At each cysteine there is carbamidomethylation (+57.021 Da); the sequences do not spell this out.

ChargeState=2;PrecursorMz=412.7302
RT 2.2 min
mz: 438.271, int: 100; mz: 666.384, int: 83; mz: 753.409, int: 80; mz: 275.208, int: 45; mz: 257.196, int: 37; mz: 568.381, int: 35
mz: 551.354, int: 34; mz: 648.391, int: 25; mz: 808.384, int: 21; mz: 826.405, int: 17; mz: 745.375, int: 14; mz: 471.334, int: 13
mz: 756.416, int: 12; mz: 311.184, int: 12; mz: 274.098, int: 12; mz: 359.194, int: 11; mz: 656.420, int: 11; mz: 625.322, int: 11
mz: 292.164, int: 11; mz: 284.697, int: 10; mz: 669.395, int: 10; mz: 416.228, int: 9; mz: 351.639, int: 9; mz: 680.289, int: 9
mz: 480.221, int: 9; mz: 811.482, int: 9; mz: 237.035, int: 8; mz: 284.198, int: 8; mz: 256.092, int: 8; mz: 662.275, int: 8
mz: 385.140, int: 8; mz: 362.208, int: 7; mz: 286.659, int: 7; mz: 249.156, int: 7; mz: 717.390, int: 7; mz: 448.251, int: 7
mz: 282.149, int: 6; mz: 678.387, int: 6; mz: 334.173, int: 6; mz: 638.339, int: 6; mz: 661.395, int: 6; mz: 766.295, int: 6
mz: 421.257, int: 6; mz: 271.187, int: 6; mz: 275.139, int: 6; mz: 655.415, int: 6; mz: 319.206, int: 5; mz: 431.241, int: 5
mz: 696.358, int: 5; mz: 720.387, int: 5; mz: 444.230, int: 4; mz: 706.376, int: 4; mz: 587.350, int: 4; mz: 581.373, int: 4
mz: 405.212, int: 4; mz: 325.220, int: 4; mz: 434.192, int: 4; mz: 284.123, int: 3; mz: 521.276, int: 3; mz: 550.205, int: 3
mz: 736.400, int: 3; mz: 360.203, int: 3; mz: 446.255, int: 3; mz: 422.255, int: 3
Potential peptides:
1. ASDIYKK [0.50]
2. ASDLYKK [0.50]
I/L variants: identical fragment masses.
What each peak is for the first candidate: 256.092 b3-H2O; 257.196 y2-H2O; 274.098 b3; 275.208 y2; 292.164 YK internal; 438.271 y3; 551.354 y4; 666.384 y5; 736.400 y6-NH3; 753.409 y6

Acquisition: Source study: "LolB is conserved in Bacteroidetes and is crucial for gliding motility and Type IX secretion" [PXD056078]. The analysed material came from Flavobacterium johnsoniae. The enzyme used for digestion was trypsin. The peptides were measured on timsTOF Pro.